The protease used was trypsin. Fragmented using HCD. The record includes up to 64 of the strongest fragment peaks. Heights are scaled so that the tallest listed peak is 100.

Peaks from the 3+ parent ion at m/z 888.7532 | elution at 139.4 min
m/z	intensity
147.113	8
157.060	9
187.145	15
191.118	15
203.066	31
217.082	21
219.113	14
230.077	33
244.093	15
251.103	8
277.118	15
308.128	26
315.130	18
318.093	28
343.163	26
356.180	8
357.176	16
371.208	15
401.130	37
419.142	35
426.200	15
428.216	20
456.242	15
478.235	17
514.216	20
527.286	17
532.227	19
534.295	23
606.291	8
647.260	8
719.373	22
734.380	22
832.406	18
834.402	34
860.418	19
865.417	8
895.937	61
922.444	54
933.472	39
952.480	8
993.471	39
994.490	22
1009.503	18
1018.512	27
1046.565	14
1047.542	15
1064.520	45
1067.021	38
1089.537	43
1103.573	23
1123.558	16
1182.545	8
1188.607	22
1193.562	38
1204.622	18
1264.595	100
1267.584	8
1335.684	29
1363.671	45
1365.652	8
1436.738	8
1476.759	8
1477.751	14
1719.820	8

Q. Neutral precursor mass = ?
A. 2663.238 Da, obtained as 3 × (m/z − 1.00728).

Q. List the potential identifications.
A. SDDTLDNLADQLVAEAAGMAESSGRK [confident, 99%]

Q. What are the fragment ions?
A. 147.113 [y1+]; 534.295 [y5+]; 734.380 [y7+]; 865.417 [y8+]; 922.444 [y9+]; 993.471 [y10+]; 1064.520 [y11+]; 1193.562 [y12+]; 1264.595 [y13+]; 1363.671 [y14+]; 1476.759 [y15+]; 1719.820 [y17+]; 860.418 [y17++]; 895.937 [y18++]; 952.480 [y19++]; 1009.503 [y20++]; 1067.021 [y21++]; 1123.558 [y22++]; 203.066 [b2+]; 318.093 [b3+]; 419.142 [b4+]; 532.227 [b5+]; 647.260 [b6+]; 401.130 [b4-H2O+]; 514.216 [b5-H2O+]; 217.082 [internal DT]; 230.077 [internal DN]; 244.093 [internal DQ]; 315.130 [internal ADQ]; 343.163 [internal LDN]; 357.176 [internal DQL]; 428.216 [internal LADQ]; 456.242 [internal LDNL]; 1477.751 [y15+ isotope]

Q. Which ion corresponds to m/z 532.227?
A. Assignment for m/z 532.227: b5+, i.e. the first 5 residues (SDDTL), charge 1+.

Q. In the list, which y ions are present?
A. y1, y5, y7, y8, y9, y10, y11, y12, y13, y14, y15, y17, y18, y19, y20, y21 and y22.

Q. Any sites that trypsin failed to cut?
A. The missed-cleavage count is 1, with no cut after R25.

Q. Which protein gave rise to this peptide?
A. Flagellar motor switch protein FliN (B9G79_02810, A0A1Z3N527, Bdellovibrio bacteriovorus), residues 2 to 27.